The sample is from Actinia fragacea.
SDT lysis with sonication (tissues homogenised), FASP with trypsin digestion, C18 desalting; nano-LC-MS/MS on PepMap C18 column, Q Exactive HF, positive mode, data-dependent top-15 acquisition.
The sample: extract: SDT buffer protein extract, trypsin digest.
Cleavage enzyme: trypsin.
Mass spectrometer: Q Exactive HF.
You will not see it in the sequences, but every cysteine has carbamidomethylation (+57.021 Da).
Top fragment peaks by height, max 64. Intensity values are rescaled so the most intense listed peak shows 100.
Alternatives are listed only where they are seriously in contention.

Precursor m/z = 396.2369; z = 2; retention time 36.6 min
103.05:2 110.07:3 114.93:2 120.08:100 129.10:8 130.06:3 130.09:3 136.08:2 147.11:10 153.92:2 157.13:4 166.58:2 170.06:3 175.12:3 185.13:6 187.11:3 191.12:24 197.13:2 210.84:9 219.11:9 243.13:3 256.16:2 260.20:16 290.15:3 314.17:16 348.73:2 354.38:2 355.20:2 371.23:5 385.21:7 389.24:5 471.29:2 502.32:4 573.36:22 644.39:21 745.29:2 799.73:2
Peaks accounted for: 147.11: y1; 260.20: y2; 389.24: y3; 502.32: y4; 573.36: y5; 644.39: y6; 219.11: b2; 290.15: b3; 129.10: y1-H2O; 130.09: y1-NH3; 371.23: y3-H2O; 191.12: a2; 157.13: int(AL-CO); 185.13: int(AL); 243.13: int(LE); 256.16: int(AAL); 314.17: int(ALE); 385.21: int(AALE); 120.08: imm. F
Likeliest peptide: FAALEIK [confident, 99%]
Calculated mass: 790.4589 Da
Mass error: +0.5 ppm
Explained intensity: 85%
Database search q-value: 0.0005